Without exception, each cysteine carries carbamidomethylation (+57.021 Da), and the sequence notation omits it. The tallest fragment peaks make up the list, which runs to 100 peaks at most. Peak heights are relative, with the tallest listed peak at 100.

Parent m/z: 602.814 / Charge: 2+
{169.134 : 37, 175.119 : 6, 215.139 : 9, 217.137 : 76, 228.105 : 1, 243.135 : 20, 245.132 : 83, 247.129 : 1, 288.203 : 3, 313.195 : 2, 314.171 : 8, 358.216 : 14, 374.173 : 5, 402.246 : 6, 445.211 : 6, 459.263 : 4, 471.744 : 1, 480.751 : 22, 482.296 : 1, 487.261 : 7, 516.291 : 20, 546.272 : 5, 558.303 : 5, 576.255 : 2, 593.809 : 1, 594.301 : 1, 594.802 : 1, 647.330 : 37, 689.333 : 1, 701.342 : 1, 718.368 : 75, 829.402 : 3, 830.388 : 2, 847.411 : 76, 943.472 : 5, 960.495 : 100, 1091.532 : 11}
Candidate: LMLEAMNNLR (99%)
Chemical formula: C50H89N15O15S2; From protein: Polypeptide N-acetylgalactosaminyltransferase 6 (GALNT6, Q8NCL4); Measured neutral mass: 1203.613 Da; Stretches of unproven order: none
Assigned peaks:
175.12: y(1)
215.14: internal-LE-CO
217.14: a(2)
243.14: internal-LE
245.13: b(2)
288.20: y(2)
314.17: internal-LEA
358.22: b(3)
374.17: internal-MLE
402.25: y(3)
445.21: internal-MLEA
459.26: a(4)
471.74: y(8)-H2O^2+
480.75: y(8)^2+
487.26: b(4)
516.29: y(4)
546.27: y(9)^2+
593.81: prec-H2O^2+
594.30: prec-NH3^2+
594.80: prec-NH3^2+ 13C
647.33: y(5)
689.33: b(6)
701.34: y(6)-NH3
718.37: y(6)
829.40: y(7)-H2O
830.39: y(7)-NH3
847.41: y(7)
943.47: y(8)-NH3
960.50: y(8)
1091.53: y(9)

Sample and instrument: This one is from Homo sapiens. The experiment used HCD for fragmentation.